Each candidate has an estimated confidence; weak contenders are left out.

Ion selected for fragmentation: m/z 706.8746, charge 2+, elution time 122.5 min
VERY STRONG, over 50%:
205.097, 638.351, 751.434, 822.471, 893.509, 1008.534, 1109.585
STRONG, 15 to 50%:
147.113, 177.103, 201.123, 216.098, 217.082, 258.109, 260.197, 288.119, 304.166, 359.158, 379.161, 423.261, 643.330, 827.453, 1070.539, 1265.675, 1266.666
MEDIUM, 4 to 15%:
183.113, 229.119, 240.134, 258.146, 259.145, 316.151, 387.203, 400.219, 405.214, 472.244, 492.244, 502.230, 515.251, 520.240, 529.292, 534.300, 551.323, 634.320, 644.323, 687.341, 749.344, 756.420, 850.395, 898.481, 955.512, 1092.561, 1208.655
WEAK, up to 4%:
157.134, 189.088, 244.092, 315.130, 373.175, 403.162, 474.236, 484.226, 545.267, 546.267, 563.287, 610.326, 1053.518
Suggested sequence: unidentified

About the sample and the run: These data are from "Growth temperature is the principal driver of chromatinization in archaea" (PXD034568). Sample conditions: organism: Methanomassiliicoccus luminyensis; strain: DSM 25720; material: cells; extract: whole cell extract; time: 10 days growth. Digestion of the proteins employed trypsin. The measurements used Q Exactive as the mass spectrometer and HCD for fragmentation.